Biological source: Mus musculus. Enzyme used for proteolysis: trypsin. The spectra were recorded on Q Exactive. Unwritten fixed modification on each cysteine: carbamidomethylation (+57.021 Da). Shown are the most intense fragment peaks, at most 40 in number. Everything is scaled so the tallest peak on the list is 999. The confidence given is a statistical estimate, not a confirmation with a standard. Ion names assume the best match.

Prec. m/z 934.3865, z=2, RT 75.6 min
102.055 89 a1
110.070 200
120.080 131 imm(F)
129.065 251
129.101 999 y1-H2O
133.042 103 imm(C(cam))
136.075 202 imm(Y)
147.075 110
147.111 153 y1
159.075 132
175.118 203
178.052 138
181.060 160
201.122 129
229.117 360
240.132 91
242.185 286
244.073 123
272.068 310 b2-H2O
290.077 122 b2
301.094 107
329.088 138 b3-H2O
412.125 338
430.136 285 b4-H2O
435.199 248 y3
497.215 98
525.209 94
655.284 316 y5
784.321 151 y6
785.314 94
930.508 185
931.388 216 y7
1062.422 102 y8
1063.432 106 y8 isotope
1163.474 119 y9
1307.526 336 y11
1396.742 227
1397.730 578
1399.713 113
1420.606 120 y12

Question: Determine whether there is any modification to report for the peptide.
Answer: No modification to report.

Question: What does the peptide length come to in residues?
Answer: Number of residues: 16.

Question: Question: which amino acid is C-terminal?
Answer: K, that is, lysine.

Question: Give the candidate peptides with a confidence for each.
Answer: ECGTLGSTMFEGYCQK
ID confidence: 0.99
Also possible: none found

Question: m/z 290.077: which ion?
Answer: mz=290.077; ion=b2; description=the first 2 residues (EC), charge 1+

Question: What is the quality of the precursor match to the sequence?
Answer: We calculate m/z 934.3866, so the error is -0.1 ppm.

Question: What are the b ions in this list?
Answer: b2.

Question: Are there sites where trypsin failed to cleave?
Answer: No site was missed.